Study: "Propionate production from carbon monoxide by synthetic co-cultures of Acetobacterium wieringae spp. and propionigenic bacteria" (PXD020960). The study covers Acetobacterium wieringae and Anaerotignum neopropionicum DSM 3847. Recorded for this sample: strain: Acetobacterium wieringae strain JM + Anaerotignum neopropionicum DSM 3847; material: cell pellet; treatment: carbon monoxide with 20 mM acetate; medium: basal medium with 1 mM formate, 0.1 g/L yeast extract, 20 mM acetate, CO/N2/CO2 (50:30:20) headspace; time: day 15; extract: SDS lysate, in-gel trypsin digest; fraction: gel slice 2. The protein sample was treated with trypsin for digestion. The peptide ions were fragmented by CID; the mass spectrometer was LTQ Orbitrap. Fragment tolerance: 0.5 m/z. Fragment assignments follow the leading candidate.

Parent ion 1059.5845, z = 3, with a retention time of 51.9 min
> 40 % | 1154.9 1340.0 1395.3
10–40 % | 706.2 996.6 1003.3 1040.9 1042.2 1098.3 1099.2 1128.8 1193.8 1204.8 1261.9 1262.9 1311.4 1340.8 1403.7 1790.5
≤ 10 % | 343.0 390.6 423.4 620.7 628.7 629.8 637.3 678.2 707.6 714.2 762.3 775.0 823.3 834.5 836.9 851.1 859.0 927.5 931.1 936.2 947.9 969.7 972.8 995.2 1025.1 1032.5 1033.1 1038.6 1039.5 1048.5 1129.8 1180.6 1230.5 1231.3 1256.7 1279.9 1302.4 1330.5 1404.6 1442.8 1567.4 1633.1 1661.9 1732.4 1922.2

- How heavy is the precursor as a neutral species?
  3175.732 Da, calculated as (m/z − 1.00728) × 3.

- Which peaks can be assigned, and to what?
  637.3 = b7-H2O | 706.2 = y6 | 714.2 = y13(2+) | 927.5 = y17(2+) | 936.2 = y26(3+) | 1003.3 = y28(3+) | 1025.1 = b20(2+) | 1040.9 = y19(2+) | 1098.3 = y20(2+) | 1128.8 = y10 | 1129.8 = y10 13C | 1154.9 = y21(2+) | 1256.7 = y11 | 1261.9 = y23(2+) | 1302.4 = y24-H2O(2+) | 1311.4 = y24(2+) | 1340.0 = y25(2+) | 1403.7 = y26(2+)

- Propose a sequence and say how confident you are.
  1. VATVQGVDVLNINELANAVKPIVLPGEEM(+15.99)K (98%)

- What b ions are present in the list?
  b20.

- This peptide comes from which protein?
  PIN/TRAM domain-containing protein (FXB42_12475, A0A5D0WK73, Acetobacterium wieringae), residues 283 to 312; the same sequence is also encoded elsewhere (other genes: 1).

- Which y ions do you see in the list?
  y6, y10, y11, y13, y17, y19, y20, y21, y23, y24, y25, y26 and y28.

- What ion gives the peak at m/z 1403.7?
  The annotation at m/z 1403.7 is y26(2+), which stands for the last 26 residues (QGVDVLNINELANAVKPIVLPGEEMK), charge 2+.